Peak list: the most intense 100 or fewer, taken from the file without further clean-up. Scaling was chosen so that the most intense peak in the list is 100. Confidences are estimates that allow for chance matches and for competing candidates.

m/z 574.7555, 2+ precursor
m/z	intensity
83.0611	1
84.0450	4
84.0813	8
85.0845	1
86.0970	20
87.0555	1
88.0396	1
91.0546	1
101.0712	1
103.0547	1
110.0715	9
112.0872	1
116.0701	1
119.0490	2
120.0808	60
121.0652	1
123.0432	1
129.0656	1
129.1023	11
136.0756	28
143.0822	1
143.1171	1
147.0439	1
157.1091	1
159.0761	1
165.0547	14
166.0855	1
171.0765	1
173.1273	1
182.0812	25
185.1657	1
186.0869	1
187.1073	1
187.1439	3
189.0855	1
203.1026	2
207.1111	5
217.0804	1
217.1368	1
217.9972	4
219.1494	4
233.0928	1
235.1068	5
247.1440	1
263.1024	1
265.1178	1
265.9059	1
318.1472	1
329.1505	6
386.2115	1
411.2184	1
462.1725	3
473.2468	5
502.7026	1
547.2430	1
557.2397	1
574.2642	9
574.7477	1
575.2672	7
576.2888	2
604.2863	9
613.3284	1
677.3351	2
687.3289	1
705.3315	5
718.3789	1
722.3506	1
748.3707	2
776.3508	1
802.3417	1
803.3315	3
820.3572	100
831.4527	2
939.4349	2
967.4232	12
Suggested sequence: RQTSMTDFY
How sure: 0.99
Modified residues: none
Molecular formula: C49H73N13O17S
Matched intensity: 68%
Bond coverage: 6 of 8
Protein match: Cyclin-dependent kinase inhibitor 1 (CDKN1A, P38936)
Location: 143-151
Species: Homo sapiens
Interpreted peaks: 820.3572: b7, 120.0808: immonium F, 136.0756: immonium Y, 182.0812: y1, 967.4232: b8, 604.2863: b5, 329.1505: y2, 473.2468: b4, 235.1068: int. DF-CO, 705.3315: b6, 84.0450: immonium Q-NH3, 803.3315: b7-NH3, 576.2888: a5, 939.4349: a8, 677.3351: a6, 687.3289: b6-H2O, 101.0712: immonium Q, 802.3417: b7-H2O, 217.0804: int. TD, 88.0396: immonium D, 171.0765: int. TS-H2O, 386.2115: b3, 263.1024: int. DF, 189.0855: int. TS, 112.0872: immonium R-NH3, 233.0928: int. MT

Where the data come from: The specimen is from Homo sapiens. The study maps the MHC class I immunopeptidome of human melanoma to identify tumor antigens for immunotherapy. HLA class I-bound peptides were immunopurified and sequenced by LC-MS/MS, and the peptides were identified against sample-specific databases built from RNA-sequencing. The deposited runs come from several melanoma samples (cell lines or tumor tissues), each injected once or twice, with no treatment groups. The sample: extract: MHC class I immunoprecipitated peptides. The experiment did not involve protease digestion of the sample. Spectrometer: orbitrap.